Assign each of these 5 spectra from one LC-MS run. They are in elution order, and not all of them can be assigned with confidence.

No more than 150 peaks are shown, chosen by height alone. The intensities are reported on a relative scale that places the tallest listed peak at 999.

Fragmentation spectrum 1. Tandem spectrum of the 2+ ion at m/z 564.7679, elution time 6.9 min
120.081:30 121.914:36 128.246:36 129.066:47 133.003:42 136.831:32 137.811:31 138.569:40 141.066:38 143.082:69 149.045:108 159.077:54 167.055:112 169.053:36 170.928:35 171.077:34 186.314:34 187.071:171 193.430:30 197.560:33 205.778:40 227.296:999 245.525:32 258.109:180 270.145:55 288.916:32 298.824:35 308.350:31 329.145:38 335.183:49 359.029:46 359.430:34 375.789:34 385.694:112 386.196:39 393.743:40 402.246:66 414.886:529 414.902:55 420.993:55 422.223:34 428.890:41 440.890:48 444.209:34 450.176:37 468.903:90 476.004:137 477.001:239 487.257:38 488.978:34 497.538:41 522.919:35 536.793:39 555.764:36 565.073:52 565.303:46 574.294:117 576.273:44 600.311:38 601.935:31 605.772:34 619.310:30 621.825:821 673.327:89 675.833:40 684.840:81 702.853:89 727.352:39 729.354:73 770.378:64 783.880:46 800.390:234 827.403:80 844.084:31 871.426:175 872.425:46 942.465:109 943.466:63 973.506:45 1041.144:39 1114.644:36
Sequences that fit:
1) GEAAAERPGEAA - 0.99
Explained intensity: 19%
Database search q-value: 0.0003
Organism: Homo sapiens
Precursor neutral mass: 1127.521 Da
Fragment annotation:
800.390 y8
258.109 b3
871.426 y9
187.071 b2
942.465 y10
729.354 y7
143.082 y2-H2O
943.466 y10 iso1
159.077 a2
872.425 y9 iso1
329.145 b4
600.311 y6
555.764 parent-H2O++
444.209 y5

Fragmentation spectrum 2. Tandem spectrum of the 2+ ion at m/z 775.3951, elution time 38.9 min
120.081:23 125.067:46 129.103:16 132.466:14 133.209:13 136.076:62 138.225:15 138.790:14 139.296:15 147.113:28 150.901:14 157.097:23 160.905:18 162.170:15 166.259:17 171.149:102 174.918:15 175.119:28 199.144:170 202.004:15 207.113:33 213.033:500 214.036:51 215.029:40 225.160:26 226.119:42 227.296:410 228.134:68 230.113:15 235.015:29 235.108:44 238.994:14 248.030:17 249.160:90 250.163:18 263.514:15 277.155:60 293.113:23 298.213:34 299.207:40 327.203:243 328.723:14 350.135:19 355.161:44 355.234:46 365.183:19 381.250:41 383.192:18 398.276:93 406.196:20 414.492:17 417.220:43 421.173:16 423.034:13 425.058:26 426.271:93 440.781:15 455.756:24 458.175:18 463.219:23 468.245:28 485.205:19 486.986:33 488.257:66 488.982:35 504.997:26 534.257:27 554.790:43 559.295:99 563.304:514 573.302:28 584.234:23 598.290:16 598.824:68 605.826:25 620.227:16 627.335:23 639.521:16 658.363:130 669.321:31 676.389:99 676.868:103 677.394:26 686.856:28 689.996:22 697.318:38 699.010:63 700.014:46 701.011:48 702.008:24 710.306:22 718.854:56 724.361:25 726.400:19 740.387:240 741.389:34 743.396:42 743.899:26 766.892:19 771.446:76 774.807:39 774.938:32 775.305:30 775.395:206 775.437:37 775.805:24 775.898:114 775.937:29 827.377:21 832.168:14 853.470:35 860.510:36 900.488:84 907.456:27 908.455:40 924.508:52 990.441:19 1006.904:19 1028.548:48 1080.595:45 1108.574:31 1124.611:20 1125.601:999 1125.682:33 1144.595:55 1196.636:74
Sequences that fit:
1) IYEGYALPHAIM[+15.9949]R - 0.75
2) IYEGYALP[+15.9949]HAIMR - 0.15
3) something else - 0.10
Same sequence; the site is what is uncertain.
Precursor neutral mass: 1548.776 Da
Fragment annotation (first sequence):
740.387 y6
775.395 parent++
775.898 parent++ iso1
676.389 y6-CH4SO
249.160 a2
136.076 Y immonium
277.155 b2
718.854 y12++
1144.595 y10
924.508 y8
1080.595 y10-CH4SO
743.396 parent-CH4SO++
697.318 b6
860.510 y8-CH4SO
853.470 y7
741.389 y6 iso1
669.321 a6
175.119 y1
686.856 y12-CH4SO++
907.456 b8
743.899 parent-CH4SO++ iso1
677.394 y6-CH4SO iso1
463.219 b4
406.196 b3
250.163 a2 iso1

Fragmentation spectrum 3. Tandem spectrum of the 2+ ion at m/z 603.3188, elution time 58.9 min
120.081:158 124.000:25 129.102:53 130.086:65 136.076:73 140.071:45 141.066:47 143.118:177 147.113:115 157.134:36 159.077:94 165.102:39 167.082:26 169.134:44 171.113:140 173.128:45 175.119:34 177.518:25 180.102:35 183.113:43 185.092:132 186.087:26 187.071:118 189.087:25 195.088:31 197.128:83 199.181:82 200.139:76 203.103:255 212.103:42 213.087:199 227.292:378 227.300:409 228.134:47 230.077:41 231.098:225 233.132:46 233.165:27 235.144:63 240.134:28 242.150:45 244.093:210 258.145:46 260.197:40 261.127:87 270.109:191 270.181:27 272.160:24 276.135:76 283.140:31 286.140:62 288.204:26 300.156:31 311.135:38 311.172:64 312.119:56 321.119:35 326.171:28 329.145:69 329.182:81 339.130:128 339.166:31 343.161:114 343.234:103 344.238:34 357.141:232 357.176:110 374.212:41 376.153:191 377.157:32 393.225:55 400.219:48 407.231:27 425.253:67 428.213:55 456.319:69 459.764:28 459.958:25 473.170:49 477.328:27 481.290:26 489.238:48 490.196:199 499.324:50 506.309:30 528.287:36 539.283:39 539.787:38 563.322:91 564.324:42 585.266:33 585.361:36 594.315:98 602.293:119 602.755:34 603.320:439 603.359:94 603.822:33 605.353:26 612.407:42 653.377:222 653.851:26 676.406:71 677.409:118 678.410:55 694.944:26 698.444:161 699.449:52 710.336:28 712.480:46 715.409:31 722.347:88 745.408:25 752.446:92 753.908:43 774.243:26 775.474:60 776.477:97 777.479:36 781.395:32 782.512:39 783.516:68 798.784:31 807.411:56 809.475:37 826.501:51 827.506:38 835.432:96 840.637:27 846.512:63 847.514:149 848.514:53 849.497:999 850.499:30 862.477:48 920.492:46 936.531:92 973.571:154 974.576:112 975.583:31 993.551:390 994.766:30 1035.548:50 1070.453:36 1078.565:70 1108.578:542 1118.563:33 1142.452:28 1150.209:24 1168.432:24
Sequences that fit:
1) PDGSPVFIAFR - 0.99
Explained intensity: 33%
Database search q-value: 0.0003
Organism: Homo sapiens
Precursor neutral mass: 1204.623 Da
Fragment annotation:
849.497 y7
1108.578 y10
603.320 parent++
993.551 y9
357.141 b4
653.377 y5
213.087 b2
270.109 b3
120.081 F immonium
185.092 a2
339.130 b4-H2O
594.315 parent-H2O++
752.446 y6
936.531 y8
329.145 a4
425.253 y7++
393.225 y3
175.119 y1
603.822 parent++ iso1
850.499 y7 iso1
506.309 y4
459.764 y8-H2O++

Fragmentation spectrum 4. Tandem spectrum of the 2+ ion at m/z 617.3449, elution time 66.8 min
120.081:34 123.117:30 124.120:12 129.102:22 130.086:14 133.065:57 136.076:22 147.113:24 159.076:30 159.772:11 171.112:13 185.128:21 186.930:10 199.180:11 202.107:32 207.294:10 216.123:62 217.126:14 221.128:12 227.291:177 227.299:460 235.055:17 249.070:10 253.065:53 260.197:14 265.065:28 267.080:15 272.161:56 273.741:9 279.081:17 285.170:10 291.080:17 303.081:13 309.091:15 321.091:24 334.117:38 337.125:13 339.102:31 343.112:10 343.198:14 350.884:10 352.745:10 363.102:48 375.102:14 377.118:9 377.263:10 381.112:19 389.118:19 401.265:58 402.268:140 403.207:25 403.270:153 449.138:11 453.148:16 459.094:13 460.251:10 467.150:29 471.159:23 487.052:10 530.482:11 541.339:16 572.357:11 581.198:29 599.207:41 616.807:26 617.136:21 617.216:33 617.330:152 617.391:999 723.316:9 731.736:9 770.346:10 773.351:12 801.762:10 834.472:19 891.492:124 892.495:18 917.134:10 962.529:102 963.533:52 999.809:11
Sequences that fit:
1) TGIAGGLW[+3.9949]DVLK - 0.85
2) something else - 0.15
Explained intensity: 13%
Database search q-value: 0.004
Organism: Homo sapiens
Precursor neutral mass: 1232.675 Da
Fragment annotation:
891.492 y8
962.529 y9
272.161 b3
963.533 y9 iso1
159.076 b2
147.113 y1
129.102 y1-H2O
834.472 y7
892.495 y8 iso1
130.086 y1-NH3
260.197 y2
343.198 b4

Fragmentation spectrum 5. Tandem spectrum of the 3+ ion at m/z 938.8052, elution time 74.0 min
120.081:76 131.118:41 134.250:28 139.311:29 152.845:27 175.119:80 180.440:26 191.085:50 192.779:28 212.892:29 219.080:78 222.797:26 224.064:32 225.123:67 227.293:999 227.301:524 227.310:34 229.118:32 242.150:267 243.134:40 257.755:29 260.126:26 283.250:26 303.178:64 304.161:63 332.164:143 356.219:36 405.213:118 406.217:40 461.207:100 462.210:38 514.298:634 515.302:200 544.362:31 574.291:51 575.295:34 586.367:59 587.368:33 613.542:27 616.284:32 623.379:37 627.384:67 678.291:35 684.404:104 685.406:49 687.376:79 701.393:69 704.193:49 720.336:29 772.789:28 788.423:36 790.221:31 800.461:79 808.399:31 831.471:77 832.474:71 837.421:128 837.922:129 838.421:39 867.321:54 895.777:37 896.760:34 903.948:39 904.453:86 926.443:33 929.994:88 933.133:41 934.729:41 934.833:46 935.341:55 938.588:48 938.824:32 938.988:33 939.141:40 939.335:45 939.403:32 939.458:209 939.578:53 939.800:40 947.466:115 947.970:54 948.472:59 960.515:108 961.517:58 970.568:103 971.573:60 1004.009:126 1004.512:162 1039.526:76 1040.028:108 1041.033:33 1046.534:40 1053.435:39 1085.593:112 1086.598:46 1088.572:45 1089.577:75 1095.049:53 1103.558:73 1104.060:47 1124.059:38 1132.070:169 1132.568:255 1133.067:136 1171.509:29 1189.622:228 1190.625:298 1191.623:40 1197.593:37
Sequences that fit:
1) LQYFGQALSGGQDLTQDGLVDLAVGAR + a sodium ion in place of a proton (+21.982 Da) (site open) - 0.90
Organism: Homo sapiens
Precursor neutral mass: 2813.394 Da
Fragment annotation:
242.150 b2
1132.568 y23++ iso1
1132.070 y23++
1004.512 y20++ iso1
1133.067 y23++ iso2
1004.009 y20++
405.213 b3
947.466 y19++
1085.593 y11
1040.028 y21++ iso1
970.568 y10
904.453 b8-NH3
175.119 y1
800.461 y8
120.081 F immonium
1039.526 y21++
1103.558 y22++
701.393 y7
225.123 b2-NH3
303.178 y3
971.573 y10 iso1
948.472 y19++ iso2
586.367 y6
947.970 y19++ iso1
1095.049 y22-NH3++
1104.060 y22++ iso1
1086.598 y11 iso1
933.133 parent-NH3+++
406.217 b3 iso1
903.948 y18++
587.368 y6 iso1
808.399 b7
720.336 b6-NH3

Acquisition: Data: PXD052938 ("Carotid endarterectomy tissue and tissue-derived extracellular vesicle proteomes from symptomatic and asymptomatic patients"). Derived from Homo sapiens. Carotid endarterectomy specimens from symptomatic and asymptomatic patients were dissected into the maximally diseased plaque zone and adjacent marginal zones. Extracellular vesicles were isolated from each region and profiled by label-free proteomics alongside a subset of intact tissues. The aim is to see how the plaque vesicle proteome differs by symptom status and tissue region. Protein digestion was performed with trypsin. These are HCD spectra acquired on Orbitrap Exploris 480.